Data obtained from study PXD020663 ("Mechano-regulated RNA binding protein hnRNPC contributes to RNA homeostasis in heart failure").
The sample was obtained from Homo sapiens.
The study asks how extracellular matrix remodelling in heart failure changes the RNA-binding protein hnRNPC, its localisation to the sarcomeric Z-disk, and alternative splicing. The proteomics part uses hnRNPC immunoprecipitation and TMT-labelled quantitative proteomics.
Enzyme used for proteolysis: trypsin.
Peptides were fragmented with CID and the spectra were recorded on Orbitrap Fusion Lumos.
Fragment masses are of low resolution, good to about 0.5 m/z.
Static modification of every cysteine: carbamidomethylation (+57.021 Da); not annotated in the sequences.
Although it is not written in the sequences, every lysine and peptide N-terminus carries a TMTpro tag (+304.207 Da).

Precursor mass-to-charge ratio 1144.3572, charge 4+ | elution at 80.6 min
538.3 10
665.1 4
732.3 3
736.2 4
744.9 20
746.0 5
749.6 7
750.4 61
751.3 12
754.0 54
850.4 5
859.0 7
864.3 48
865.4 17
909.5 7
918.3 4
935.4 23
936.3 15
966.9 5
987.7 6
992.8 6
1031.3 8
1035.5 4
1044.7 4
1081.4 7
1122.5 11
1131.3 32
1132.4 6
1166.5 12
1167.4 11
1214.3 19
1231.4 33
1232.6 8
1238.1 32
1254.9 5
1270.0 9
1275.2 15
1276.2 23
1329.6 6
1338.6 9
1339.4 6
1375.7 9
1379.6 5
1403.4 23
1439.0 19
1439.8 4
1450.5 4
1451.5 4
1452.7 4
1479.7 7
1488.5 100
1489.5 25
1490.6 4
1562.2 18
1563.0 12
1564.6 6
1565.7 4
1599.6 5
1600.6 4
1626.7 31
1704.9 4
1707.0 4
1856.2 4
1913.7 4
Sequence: LTVAGGAISKPLTDQTVAESQEAVFECEVANPDSK - very high
PTMs: only the fixed ones; Calculated mass: 4573.4043 Da; Precursor mass error: -1.0 ppm; Share of listed intensity explained: 67%; Backbone bonds with an ion: 18 of 34; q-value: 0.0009; Organism: Homo sapiens
Peak assignments: 538.3 y2, 732.3 y4-H2O, 744.9 b10-H2O++, 750.4 y4, 751.3 y4 isotope, 754.0 b10++, 859.0 b12++, 864.3 y5, 865.4 y5 isotope, 909.5 b13++, 935.4 y6, 936.3 y6 isotope, 987.7 b8, 1031.3 b15++, 1131.3 b17++, 1166.5 b18++, 1231.4 b19++, 1329.6 b21-H2O++, 1338.6 b21++, 1403.4 b22++, 1439.0 b23++, 1452.7 y10, 1488.5 b24++, 1562.2 b25++, 1599.6 y11, 1600.6 y11 isotope, 1626.7 b26++, 1856.2 b30++